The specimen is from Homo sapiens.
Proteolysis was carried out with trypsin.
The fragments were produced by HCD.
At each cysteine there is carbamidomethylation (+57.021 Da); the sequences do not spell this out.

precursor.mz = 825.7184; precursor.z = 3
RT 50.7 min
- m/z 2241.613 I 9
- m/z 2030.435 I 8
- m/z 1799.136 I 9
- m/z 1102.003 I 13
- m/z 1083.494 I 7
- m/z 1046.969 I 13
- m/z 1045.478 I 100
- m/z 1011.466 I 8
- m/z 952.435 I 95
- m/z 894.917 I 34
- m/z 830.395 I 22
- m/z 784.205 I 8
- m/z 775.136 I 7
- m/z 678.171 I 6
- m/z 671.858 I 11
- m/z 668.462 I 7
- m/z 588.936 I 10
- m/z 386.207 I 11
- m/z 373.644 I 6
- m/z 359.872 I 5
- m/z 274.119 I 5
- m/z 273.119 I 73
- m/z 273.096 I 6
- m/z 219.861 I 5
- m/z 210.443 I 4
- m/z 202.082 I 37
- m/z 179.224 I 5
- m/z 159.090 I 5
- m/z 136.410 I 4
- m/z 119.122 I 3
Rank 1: SNALWDESDDSNSEIEAALRPR
Estimated probability: 90%
PTMs: none | Formula: C102H159N31O41 | Calculated mass: 2474.1310 Da | Cleavages seen: 7 of 21 | Protein match: Centrosomal protein kizuna (KIZ, Q2M2Z5) | Precursor neutral mass: 2474.133 Da | Order not fixed by the main ion series: S1-N2, S8-D10, S11-R22
Fragment matches:
- m/z 2241.613 I 9 ?
- m/z 2030.435 I 8 ?
- m/z 1799.136 I 9 ?
- m/z 1102.003 I 13 y19^2
- m/z 1083.494 I 7 ?
- m/z 1046.969 I 13 ?
- m/z 1045.478 I 100 y18^2
- m/z 1011.466 I 8 ?
- m/z 952.435 I 95 y17^2
- m/z 894.917 I 34 y16^2
- m/z 830.395 I 22 y15^2
- m/z 784.205 I 8 ?
- m/z 775.136 I 7 ?
- m/z 678.171 I 6 ?
- m/z 671.858 I 11 y12^2
- m/z 668.462 I 7 ?
- m/z 588.936 I 10 ?
- m/z 386.207 I 11 b4
- m/z 373.644 I 6 ?
- m/z 359.872 I 5 ?
- m/z 274.119 I 5 ?
- m/z 273.119 I 73 b3
- m/z 273.096 I 6 ?
- m/z 219.861 I 5 ?
- m/z 210.443 I 4 ?
- m/z 202.082 I 37 b2
- m/z 179.224 I 5 ?
- m/z 159.090 I 5 immonium W
- m/z 136.410 I 4 ?
- m/z 119.122 I 3 ?